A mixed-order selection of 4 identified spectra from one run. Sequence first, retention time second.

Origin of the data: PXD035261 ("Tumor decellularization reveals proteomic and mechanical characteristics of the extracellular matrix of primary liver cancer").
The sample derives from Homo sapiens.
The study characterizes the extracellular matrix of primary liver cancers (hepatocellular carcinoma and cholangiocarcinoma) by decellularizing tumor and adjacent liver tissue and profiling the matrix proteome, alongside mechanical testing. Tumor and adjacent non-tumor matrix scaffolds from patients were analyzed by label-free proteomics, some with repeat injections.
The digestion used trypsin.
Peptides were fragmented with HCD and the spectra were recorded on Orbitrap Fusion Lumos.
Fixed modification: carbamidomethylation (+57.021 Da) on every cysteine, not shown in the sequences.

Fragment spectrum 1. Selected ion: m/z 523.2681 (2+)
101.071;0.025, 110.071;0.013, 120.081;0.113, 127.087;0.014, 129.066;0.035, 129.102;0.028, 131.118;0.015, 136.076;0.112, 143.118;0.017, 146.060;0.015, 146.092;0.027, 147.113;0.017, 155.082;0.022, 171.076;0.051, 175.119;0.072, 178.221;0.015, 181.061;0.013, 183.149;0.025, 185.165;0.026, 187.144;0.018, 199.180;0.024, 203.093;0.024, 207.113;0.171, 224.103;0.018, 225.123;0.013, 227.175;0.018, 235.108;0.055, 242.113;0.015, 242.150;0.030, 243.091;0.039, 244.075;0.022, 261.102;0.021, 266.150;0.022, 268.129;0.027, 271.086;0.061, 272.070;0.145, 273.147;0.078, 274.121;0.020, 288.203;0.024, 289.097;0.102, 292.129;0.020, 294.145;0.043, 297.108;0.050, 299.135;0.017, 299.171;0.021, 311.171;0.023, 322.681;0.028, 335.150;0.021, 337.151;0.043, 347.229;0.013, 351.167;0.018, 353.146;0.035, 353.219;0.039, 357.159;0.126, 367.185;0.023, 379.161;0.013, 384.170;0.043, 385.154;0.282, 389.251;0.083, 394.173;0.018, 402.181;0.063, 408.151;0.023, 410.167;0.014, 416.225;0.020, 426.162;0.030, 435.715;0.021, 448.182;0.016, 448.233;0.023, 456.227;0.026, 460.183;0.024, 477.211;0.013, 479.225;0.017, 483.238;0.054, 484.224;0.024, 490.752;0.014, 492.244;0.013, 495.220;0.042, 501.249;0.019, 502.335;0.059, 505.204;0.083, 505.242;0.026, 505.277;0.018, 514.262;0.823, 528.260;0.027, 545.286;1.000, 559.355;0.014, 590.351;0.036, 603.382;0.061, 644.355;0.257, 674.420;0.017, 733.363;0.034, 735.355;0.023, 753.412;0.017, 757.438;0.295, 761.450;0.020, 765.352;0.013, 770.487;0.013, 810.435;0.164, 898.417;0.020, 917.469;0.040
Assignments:
| m/z | ion |
|---|---|
| 175.12 | y1 |
| 335.15 | y2 |
| 448.23 | y3 |
| 545.29 | y4 |
| 273.15 | y4^2 |
| 644.36 | y5 |
| 322.68 | y5^2 |
| 757.44 | y6 |
| 917.47 | y7 |
| 289.10 | b2 |
| 402.18 | b3 |
| 501.25 | b4 |
| 528.26 | y4-NH3 |
| 271.09 | b2-H2O |
| 272.07 | b2-NH3 |
| 384.17 | b3-H2O |
| 385.15 | b3-NH3 |
| 483.24 | b4-H2O |
| 484.22 | b4-NH3 |
| 101.07 | a1 |
| 261.10 | a2 |
| 514.26 | prec-H2O^2 |
| 274.12 | internal CI |
Proposed peptides: {"QCIVPICR": "99%"}
Eluted at 50.6 min

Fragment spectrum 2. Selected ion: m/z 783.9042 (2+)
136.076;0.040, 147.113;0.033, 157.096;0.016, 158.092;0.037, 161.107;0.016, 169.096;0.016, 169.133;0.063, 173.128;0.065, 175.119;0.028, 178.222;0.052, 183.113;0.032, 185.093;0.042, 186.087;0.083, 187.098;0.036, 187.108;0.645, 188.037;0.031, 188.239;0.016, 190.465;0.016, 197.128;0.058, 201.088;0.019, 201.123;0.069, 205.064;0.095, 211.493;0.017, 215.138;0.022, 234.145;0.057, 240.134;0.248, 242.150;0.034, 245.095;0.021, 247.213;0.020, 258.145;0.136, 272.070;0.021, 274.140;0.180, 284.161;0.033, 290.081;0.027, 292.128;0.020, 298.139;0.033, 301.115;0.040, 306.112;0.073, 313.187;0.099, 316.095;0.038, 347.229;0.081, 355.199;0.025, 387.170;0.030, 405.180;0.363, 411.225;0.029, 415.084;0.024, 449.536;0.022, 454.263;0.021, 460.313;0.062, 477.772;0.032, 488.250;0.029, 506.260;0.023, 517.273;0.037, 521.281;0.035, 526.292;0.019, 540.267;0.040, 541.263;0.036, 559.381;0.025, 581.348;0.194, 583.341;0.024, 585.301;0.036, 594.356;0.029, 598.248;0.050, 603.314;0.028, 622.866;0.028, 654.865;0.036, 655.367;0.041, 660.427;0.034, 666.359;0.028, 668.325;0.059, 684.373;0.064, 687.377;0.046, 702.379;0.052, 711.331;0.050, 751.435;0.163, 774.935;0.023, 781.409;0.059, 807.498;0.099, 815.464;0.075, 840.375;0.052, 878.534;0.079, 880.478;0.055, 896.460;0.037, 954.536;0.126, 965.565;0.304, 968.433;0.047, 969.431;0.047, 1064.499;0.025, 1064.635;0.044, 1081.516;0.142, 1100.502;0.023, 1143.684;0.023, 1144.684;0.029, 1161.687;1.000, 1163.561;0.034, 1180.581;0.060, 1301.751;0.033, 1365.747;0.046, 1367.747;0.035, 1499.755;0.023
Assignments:
| m/z | ion |
|---|---|
| 187.11 | y2 |
| 274.14 | y3 |
| 186.09 | b2 |
| 301.12 | b3 |
| 598.25 | b6 |
| 711.33 | b7 |
| 840.38 | b8 |
| 968.43 | b9 |
| 1081.52 | b10 |
| 1180.58 | b11 |
| 169.10 | y2-H2O |
| 1064.50 | b10-NH3 |
| 1163.56 | b11-NH3 |
| 158.09 | a2 |
| 298.14 | internal PAE |
| 411.23 | internal PAEL |
| 540.27 | internal PAELE |
| 668.33 | internal PAELEQ |
| 969.43 | b9+i |
Proposed peptides: {"NADPAELEQIVLSPA": "99%"}
Eluted at 100.6 min

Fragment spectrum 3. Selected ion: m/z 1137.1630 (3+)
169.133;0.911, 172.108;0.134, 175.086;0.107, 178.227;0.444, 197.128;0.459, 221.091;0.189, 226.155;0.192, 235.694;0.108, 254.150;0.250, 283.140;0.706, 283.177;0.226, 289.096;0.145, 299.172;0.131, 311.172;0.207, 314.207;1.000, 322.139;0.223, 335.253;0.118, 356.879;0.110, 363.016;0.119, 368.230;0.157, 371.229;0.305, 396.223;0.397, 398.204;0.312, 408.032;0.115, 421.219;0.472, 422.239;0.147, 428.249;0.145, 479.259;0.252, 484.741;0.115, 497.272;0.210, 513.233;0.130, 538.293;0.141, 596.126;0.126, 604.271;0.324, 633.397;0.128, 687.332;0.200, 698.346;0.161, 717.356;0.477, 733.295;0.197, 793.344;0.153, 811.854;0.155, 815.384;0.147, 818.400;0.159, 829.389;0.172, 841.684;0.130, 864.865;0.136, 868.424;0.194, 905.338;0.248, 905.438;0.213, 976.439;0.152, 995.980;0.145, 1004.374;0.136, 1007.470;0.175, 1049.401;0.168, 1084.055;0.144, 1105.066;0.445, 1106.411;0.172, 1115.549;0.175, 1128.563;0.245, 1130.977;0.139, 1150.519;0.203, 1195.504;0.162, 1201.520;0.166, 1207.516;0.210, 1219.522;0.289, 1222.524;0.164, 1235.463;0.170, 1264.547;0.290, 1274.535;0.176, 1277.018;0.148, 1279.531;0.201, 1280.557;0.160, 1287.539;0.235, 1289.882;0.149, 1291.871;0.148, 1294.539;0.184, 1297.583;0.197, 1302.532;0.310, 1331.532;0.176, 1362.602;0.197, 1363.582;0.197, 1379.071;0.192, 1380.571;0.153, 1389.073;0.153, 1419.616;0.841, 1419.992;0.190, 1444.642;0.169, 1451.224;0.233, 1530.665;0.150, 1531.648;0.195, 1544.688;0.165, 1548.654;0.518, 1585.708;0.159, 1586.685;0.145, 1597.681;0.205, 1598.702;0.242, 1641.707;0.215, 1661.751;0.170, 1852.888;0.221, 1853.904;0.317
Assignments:
| m/z | ion |
|---|---|
| 314.21 | y3 |
| 371.23 | y4 |
| 428.25 | y5 |
| 687.33 | y8 |
| 815.38 | y9 |
| 1362.60 | y14 |
| 1419.62 | y15 |
| 1548.65 | y16 |
| 1661.75 | y17 |
| 1544.69 | y30^2 |
| 322.14 | b3 |
| 604.27 | b6 |
| 717.36 | b7 |
| 818.40 | b8 |
| 905.44 | b9 |
| 1150.52 | b11 |
| 1297.58 | b12 |
| 497.27 | y6-H2O |
| 1530.67 | y16-H2O |
| 1531.65 | y16-NH3 |
| 1280.56 | b12-NH3 |
| 254.15 | internal GPV |
| 283.14 | internal PGQ |
| 289.10 | internal CAG |
| 299.17 | internal GQI |
| 311.17 | internal GGPV |
| 396.22 | internal PGQI |
Proposed peptides: {"SAYPGQITSNMFCAGYLEGGKDSCQGDSGGPVV": "99%"}
Eluted at 94.2 min

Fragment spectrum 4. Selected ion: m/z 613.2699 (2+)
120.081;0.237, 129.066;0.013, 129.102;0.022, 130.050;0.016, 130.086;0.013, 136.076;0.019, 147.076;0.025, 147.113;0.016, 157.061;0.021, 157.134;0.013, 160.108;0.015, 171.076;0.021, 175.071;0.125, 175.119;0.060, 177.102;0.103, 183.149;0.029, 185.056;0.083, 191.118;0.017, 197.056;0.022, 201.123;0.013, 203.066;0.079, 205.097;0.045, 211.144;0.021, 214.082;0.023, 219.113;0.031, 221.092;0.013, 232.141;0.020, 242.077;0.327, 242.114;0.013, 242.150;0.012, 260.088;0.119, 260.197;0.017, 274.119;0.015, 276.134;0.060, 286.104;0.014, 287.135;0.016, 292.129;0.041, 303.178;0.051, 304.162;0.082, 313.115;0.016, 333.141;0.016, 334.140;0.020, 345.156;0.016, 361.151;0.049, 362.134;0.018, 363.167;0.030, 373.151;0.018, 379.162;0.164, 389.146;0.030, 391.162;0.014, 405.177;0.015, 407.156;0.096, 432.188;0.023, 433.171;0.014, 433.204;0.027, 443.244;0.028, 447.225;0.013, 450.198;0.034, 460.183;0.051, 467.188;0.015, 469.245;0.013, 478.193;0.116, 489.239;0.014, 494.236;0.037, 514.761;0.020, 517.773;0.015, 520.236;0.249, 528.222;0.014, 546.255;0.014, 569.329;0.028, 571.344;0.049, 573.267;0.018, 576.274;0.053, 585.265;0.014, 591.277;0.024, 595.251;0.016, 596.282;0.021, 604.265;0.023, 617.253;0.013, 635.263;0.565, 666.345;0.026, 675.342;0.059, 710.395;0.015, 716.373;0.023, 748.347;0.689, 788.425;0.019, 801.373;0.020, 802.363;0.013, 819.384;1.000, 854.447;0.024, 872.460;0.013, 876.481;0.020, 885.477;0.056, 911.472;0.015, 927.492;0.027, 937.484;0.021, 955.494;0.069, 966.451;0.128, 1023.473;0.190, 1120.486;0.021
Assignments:
| m/z | ion |
|---|---|
| 175.12 | y1 |
| 304.16 | y2 |
| 433.20 | y3 |
| 520.24 | y4 |
| 635.26 | y5 |
| 748.35 | y6 |
| 819.38 | y7 |
| 966.45 | y8 |
| 1023.47 | y9 |
| 203.07 | b2 |
| 260.09 | b3 |
| 407.16 | b4 |
| 478.19 | b5 |
| 591.28 | b6 |
| 287.14 | y2-NH3 |
| 617.25 | y5-H2O |
| 801.37 | y7-H2O |
| 802.36 | y7-NH3 |
| 185.06 | b2-H2O |
| 242.08 | b3-H2O |
| 389.15 | b4-H2O |
| 460.18 | b5-H2O |
| 573.27 | b6-H2O |
| 175.07 | a2 |
| 379.16 | a4 |
| 450.20 | a5 |
| 604.27 | prec-H2O^2 |
| 177.10 | internal GF-CO |
| 191.12 | internal FA-CO |
| 205.10 | internal GF |
| 219.11 | internal FA |
| 274.12 | internal SGF-H2O |
| 276.13 | internal GFA |
| 292.13 | internal SGF |
| 363.17 | internal SGFA |
| 447.23 | internal FALD |
| 120.08 | imm F |
Proposed peptides: {"DSGFALDSEER": "99%"}
Eluted at 48.4 min